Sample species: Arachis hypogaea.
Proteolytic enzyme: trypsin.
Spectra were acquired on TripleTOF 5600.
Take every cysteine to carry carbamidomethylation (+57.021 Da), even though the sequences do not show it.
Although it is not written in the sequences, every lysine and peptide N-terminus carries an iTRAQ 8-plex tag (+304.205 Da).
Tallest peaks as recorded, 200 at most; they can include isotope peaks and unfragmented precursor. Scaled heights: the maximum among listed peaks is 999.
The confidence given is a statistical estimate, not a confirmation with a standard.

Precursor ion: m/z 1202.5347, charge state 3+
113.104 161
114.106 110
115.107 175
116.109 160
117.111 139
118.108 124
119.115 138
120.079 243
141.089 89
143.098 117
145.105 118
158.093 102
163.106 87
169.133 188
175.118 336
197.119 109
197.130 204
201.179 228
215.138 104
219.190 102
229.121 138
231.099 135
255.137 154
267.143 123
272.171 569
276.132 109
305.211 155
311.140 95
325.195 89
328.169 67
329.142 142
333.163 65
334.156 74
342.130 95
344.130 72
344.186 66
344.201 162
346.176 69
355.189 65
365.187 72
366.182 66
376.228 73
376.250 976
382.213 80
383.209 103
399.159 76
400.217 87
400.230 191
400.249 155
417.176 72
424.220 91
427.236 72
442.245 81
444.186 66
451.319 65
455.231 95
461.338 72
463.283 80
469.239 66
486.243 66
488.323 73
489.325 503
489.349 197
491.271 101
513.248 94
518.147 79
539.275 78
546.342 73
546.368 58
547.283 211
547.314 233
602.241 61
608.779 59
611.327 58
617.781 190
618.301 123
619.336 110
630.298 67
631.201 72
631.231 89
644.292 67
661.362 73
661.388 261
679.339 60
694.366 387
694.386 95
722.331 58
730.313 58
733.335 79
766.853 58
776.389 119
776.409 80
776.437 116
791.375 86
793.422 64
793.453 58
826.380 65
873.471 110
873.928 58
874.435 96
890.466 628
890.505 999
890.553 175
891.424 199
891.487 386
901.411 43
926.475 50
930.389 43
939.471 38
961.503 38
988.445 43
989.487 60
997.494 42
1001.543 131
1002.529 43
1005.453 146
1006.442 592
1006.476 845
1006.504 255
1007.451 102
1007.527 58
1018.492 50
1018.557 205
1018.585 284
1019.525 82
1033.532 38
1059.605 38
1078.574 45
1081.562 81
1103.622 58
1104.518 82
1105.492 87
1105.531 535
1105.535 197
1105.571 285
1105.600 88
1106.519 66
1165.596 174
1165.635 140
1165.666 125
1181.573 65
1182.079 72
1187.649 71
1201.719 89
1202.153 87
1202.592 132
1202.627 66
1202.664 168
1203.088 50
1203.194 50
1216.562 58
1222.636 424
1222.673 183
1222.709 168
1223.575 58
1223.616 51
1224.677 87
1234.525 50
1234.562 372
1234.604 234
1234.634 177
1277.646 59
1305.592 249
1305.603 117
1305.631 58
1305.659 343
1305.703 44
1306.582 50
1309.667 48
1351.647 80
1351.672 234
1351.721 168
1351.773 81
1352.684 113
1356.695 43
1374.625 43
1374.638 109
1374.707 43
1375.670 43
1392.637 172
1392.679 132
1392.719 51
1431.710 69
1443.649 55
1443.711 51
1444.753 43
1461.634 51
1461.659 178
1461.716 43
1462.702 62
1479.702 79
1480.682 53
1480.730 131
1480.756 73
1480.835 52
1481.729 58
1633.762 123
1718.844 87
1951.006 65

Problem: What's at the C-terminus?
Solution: Arginine, written R.

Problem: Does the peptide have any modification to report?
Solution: No.

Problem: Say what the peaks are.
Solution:
* 890.505 = y7
* 376.250 = b1
* 1006.476 = b7
* 272.171 = y2
* 1105.531 = b8
* 489.325 = b2
* 1222.636 = y10
* 694.366 = y5
* 1234.562 = b9
* 175.118 = y1
* 661.388 = b4
* 1351.672 = y11
* 1018.557 = y8
* 197.130 = int. PV
* 891.424 = b6
* 400.230 = y3
* 169.133 = int. PV-28
* 1461.659 = b12-18
* 115.107 = reporter ion
* 1165.596 = y9
* 1392.637 = b11
* 113.104 = reporter ion
* 116.109 = reporter ion
* 305.211 = intact tag
* 117.111 = reporter ion
* 119.115 = reporter ion
* 231.099 = int. ET
* 1480.730 = y12
* 118.108 = reporter ion
* 1633.762 = b14-18
* 1305.603 = b10
* 1352.684 = y11 isotope
* 873.471 = y7-17
* 114.106 = reporter ion
* 276.132 = int. FQ
* 1374.638 = b11-18
* 215.138 = int. TL
* 383.209 = y3-17
* 158.093 = y1-17
* 791.375 = y13^2
* 776.409 = b5
* 1479.702 = b12
* 461.338 = a2
* 346.176 = int. TLM
* 328.169 = int. TLM-18
* 793.422 = y6
* 1462.702 = y12-18
* 1216.562 = b9-18
* 1481.729 = y12 isotope
* 988.445 = b7-18

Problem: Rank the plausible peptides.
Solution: AIGDDDDVEASSATLMETEEGFQPVFFQPR (prob. 0.99)

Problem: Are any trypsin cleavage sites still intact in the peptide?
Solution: It has none.

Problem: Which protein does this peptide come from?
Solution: Splicing factor 3B subunit (Ahy_A09g041801, A0A445BDU9), residues 359 to 388.